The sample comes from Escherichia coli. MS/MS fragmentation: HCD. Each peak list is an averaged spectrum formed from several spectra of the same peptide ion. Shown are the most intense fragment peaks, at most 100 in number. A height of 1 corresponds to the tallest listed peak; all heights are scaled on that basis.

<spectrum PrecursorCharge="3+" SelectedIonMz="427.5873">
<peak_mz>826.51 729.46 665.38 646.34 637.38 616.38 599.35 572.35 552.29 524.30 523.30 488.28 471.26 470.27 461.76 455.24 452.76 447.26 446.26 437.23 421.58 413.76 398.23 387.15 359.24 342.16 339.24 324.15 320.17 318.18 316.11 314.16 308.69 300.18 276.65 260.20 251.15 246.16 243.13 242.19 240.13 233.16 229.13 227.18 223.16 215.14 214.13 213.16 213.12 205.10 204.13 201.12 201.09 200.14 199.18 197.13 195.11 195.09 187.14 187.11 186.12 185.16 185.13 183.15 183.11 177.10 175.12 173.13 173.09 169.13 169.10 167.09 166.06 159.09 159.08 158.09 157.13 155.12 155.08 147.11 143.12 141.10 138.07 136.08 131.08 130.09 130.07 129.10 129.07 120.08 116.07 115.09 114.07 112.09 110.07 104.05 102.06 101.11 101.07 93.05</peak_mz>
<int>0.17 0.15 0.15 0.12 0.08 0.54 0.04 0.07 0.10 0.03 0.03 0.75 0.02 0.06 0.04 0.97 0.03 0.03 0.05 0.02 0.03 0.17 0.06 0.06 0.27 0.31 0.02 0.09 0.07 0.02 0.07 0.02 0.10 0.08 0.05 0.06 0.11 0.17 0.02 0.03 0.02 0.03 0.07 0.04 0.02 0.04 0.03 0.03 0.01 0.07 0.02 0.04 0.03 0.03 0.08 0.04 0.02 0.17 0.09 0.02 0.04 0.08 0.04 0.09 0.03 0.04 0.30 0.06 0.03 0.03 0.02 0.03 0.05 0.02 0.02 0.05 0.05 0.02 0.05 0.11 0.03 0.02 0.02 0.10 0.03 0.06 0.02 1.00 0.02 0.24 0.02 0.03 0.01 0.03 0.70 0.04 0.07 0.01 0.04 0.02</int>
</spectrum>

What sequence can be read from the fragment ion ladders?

The precursor has m/z 427.5873 and charge 3+, which gives a neutral mass of 1279.740 Da.

y-ion series, C-terminus onward, starting at 19.018 (water plus a proton):
y1 175.12: +156.10 = R
y2 246.16: +71.04 = A
y3 359.24: +113.08 = L/I
y4 488.28: +129.04 = E
y5 616.38: +128.10 = K
y6 729.46: +113.08 = L/I
y7 826.51: +97.05 = P
Taking the last y ion from MH+ leaves 454.24 = a stretch of undetermined residues

From a start of one proton (1.007), the b ions read from the N-terminal end:
b2 195.09: +194.08 = a gap (could be G + H, in either order)
b3 342.16: +147.07 = F
b4 455.24: +113.08 = L/I
b5 552.29: +97.05 = P
b6 665.38: +113.09 = L/I

Reading, N- to C-terminus: <gap 194.08>FLPLKELAR (unresolved stretches are given as masses). L = Leu or Ile.

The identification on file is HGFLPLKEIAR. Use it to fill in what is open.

194.08: HG, 194.080 by calculation
Total: 1279.740 Da calculated, 1279.740 Da from the precursor.

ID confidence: firm
Annotation: 175.12 -> y1; 246.16 -> y2; 359.24 -> y3; 488.28 -> y4; 616.38 -> y5; 308.69 -> y5++; 729.46 -> y6; 826.51 -> y7; 413.76 -> y7++; 572.35 -> y10++; 195.09 -> b2; 342.16 -> b3; 455.24 -> b4; 552.29 -> b5; 276.65 -> b5++; 665.38 -> b6; 461.76 -> b8++; 158.09 -> y1-NH3; 229.13 -> y2-NH3; 470.27 -> y4-H2O; 599.35 -> y5-NH3; 300.18 -> y5-NH3++; 324.15 -> b3-H2O; 437.23 -> b4-H2O; 452.76 -> b8-H2O++; 167.09 -> a2; 314.16 -> a3; 524.30 -> a5; 637.38 -> a6; 421.58 -> prec-H2O+++; 157.13 -> int(IA-CO); 177.10 -> int(GF-CO); 185.13 -> int(IA); 205.10 -> int(GF); 215.14 -> int(EI-CO); 242.19 -> int(LK); 243.13 -> int(EI); 318.18 -> int(GFL); 339.24 -> int(PLK); 101.11 -> Imm-K; 102.06 -> Imm-E; 110.07 -> Imm-H; 112.09 -> Imm-R-NH3; 120.08 -> Imm-F